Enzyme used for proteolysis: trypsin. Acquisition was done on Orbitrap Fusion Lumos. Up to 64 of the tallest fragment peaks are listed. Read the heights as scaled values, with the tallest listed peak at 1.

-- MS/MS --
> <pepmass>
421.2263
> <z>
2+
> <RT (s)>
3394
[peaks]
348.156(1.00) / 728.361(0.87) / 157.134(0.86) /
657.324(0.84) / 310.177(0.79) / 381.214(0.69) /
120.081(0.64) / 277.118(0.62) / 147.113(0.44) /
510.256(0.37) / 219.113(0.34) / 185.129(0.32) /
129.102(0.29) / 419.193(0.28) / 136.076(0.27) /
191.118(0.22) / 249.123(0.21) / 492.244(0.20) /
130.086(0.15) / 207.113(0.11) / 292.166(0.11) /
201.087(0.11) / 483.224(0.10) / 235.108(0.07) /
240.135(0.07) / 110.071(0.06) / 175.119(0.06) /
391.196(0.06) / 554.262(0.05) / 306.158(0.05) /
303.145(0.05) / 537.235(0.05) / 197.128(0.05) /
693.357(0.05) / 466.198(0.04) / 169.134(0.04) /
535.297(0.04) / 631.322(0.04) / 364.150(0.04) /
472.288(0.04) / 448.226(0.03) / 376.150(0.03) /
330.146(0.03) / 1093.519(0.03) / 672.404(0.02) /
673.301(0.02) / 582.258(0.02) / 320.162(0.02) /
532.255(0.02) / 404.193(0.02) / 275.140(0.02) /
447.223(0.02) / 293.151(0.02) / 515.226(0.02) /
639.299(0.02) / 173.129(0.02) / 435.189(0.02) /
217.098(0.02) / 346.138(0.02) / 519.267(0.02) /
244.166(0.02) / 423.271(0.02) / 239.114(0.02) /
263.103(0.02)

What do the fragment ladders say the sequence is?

The neutral mass of the precursor (m/z 421.2263, 2+) is 840.438 Da.

For the y series, read from the C-terminus and start from water plus a proton (19.018):
y1 147.113: +128.095 = K
y2 310.177: +163.064 = Y
y3 381.214: +71.037 = A
y4 510.256: +129.042 = E
y5 657.324: +147.068 = F
y6 728.361: +71.037 = A
Gap between the last y ion and the whole peptide (MH+): 113.08 = L/I

LAFEAYK is the matched peptide, and its calculated mass is 840.438 Da. The steps do not tell L from I, so the letters chosen there are not shown by the ladders.

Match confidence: high, 99%
Fragment matches: 120.081 imm(F), 129.102 y1-H2O, 130.086 y1-NH3, 136.076 imm(Y), 147.113 y1, 157.134 a2, 185.129 b2, 191.118 internal AF-CO, 201.087 internal EA, 207.113 internal AY-CO, 219.113 internal AF, 235.108 internal AY, 249.123 internal FE-CO, 277.118 internal FE, 292.166 y2-H2O, 293.151 y2-NH3, 310.177 y2, 320.162 y5-H2O(2+), 330.146 internal AFE-H2O, 346.138 internal EAY-H2O, 348.156 internal AFE, 364.150 internal EAY, 381.214 y3, 419.193 internal AFEA, 492.244 y4-H2O, 510.256 y4, 657.324 y5, 728.361 y6